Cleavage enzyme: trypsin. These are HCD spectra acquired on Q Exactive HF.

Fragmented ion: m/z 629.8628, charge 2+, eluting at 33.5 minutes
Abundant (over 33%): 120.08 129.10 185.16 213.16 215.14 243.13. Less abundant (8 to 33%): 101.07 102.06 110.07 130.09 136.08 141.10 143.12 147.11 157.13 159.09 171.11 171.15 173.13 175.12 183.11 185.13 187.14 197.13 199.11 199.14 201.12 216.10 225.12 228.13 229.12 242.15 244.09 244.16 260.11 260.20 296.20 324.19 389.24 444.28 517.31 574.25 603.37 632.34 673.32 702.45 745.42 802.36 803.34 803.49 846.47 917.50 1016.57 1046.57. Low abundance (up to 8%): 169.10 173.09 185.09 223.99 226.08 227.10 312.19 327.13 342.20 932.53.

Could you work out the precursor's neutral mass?
(m/z − 1.00728) × 2 = 1257.711 Da.

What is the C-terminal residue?
Lysine, i.e. K.

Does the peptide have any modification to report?
Nope.

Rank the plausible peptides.
LVNETVTIELK (prob. 90%)

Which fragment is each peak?
185.16 = a2, 213.16 = b2, 129.10 = y1-18, 147.11 = y1, 1046.57 = y9, 603.37 = y5, 130.09 = y1-17, 102.06 = imm. E, 260.20 = y2, 803.49 = y7, 702.45 = y6, 389.24 = y3, 932.53 = y8

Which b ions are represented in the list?
b2.